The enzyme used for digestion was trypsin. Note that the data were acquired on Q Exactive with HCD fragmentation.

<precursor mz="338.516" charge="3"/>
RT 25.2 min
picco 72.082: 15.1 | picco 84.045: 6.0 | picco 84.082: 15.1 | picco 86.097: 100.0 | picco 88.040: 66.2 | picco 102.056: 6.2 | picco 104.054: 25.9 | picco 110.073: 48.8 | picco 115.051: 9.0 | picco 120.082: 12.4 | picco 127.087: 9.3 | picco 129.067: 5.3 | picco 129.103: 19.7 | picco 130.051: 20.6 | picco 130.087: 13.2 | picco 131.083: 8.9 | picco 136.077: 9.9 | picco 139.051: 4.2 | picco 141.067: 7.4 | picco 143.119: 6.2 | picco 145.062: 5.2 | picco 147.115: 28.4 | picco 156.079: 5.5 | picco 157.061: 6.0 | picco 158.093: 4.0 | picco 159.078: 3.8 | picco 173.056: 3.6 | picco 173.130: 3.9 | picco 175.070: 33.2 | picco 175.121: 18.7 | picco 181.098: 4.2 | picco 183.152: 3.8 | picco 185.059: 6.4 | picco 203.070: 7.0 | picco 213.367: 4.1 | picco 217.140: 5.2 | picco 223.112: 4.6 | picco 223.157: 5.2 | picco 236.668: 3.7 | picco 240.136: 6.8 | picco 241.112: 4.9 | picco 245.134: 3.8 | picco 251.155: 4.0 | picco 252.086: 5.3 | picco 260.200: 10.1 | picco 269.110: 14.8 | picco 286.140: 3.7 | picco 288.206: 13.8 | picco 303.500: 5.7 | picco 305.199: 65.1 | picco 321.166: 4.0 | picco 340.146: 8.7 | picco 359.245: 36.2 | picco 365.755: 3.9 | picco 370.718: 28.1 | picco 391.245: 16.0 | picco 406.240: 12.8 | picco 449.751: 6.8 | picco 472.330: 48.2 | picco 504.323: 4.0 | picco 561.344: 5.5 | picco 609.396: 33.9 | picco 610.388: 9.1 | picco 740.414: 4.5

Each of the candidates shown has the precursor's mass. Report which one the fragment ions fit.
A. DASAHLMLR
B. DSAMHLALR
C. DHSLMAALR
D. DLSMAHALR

The answer is B, DSAMHLALR. The number of matched b and y ions is 5 for A, 10 for B, 4 for C and 4 for D.

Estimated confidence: secure
Assigned peaks:
86.097 → immonium L/I
88.040 → a_1
104.054 → immonium M
110.073 → immonium H
131.083 → internal SA-CO
141.067 → internal SA-H2O
158.093 → y_1-NH3
159.078 → internal SA
175.121 → y_1
185.059 → b_2-H2O
203.070 → b_2
223.157 → internal HL-CO
236.668 → y_4 2+
251.155 → internal HL
269.110 → internal MH
288.206 → y_2
305.199 → y_5 2+
340.146 → internal AMH
359.245 → y_3
370.718 → y_6 2+
406.240 → y_7 2+
449.751 → y_8 2+
472.330 → y_4
609.396 → y_5